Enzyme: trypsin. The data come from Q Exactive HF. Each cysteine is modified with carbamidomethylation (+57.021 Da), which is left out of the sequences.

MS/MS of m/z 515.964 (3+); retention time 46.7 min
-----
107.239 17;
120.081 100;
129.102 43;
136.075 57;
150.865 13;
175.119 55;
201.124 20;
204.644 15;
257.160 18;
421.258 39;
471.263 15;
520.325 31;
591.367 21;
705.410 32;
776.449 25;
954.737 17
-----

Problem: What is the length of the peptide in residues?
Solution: The peptide is 14 residues long.

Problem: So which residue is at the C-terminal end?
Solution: Arginine, i.e. R.

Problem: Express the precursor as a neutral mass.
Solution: The neutral mass is 1544.870 Da, from (m/z − 1.00728) × 3.

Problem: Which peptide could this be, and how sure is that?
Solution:
1. NKDIVTVANAVFVR (confidence 99%)

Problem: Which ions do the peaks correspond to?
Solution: 120.081 imm(F), 175.119 y1, 421.258 y3, 705.410 y6, 520.325 y4, 776.449 y7, 591.367 y5, 201.124 int. VT, 257.160 y2-NH3, 471.263 b4

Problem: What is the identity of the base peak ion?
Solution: The ion observed at m/z 120.081 is imm(F). It represents the immonium ion of phenylalanine.